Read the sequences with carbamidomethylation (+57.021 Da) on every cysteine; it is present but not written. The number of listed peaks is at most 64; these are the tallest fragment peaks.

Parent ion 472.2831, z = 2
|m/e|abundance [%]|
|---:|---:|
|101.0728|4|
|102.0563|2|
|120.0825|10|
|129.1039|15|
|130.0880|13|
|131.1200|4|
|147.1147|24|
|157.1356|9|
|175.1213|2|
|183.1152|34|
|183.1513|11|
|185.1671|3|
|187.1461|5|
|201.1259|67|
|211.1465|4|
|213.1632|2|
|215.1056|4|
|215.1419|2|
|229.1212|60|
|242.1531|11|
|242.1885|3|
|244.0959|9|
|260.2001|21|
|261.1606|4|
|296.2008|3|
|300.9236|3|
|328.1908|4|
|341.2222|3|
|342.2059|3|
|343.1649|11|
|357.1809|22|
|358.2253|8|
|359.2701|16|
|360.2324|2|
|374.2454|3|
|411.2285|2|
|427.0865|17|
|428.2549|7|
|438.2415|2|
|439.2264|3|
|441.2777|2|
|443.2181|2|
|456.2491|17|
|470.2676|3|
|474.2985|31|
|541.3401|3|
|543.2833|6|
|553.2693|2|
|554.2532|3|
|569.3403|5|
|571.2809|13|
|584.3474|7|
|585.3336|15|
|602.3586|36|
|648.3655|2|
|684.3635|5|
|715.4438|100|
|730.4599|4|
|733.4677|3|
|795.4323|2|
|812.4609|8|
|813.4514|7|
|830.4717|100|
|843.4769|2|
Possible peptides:
  LDLQDVLK	firm, 99%
Calculated mass: 942.5386 Da | Precursor error: +13.8 ppm | Bond coverage: 7 of 7 | Protein: Two-component system activity regulator YycH (yycH, A0AAW9K5I2) | Protein positions: 277-284 | Precursor neutral mass: 942.552 Da | Residues the ladder does not order: none
Interpreted peaks: 147.11: y1; 260.20: y2; 359.27: y3; 474.30: y4; 602.36: y5; 715.44: y6; 358.23: y6++; 830.47: y7; 229.12: b2; 342.21: b3; 470.27: b4; 684.36: b6; 129.10: y1-H2O; 130.09: y1-NH3; 242.19: y2-H2O; 584.35: y5-H2O; 585.33: y5-NH3; 812.46: y7-H2O; 813.45: y7-NH3; 201.13: a2; 185.17: int VL-CO; 213.16: int VL; 215.11: int DV; 242.15: int LQ; 244.10: int QD; 328.19: int DVL; 343.16: int QDV; 357.18: int DLQ; 456.25: int LQDV; 101.07: immonium Q

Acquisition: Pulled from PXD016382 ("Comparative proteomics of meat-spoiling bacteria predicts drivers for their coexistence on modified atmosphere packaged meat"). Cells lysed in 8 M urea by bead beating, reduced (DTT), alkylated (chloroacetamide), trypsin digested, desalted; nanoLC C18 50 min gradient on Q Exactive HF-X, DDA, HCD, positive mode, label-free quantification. The proteins had been digested by trypsin. Acquisition: HCD on Q Exactive HF-X.